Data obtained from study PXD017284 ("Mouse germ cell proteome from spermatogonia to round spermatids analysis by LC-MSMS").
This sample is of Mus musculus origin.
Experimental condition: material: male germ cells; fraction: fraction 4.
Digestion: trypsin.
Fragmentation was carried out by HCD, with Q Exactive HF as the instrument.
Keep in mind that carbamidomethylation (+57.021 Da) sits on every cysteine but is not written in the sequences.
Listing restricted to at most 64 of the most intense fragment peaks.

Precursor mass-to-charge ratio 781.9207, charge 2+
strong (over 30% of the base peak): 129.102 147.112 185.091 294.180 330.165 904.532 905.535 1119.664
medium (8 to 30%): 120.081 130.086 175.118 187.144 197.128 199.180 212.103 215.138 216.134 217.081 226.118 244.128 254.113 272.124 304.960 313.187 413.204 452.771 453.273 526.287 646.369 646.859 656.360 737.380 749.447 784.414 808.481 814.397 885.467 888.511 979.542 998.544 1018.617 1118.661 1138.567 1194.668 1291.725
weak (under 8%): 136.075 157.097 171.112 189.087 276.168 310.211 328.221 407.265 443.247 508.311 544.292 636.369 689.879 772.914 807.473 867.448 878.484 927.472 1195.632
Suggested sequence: [+42.0106]-AASPSKTEIQTIFK, 0.99
PTMs: acetylation on the N-terminus
Share of listed intensity explained: 46%
Bond coverage: 10 of 13
Protein's organism: Mus musculus
Peak labels:
120.081 F immonium
129.102 y1-H2O
130.086 y1-NH3
147.112 y1
157.097 a2
185.091 b2
244.128 a3
254.113 b3-H2O
272.124 b3
276.168 y2-H2O
294.180 y2
313.187 internal PSK
407.265 y3
508.311 y4
636.369 y5
646.369 y11++
656.360 internal PSKTEI
689.879 y12++
749.447 y6
772.914 precursor-H2O++
814.397 b8
927.472 b9
979.542 y8
1138.567 b11-H2O
1194.668 y10
1291.725 y11
Another precursor seems to contribute: TDLITLPPHVTVVR (2+), giving y1 175.118, b2 217.081, b3 330.165, b4 443.247, b5 544.292, y8 904.532, y10 1118.661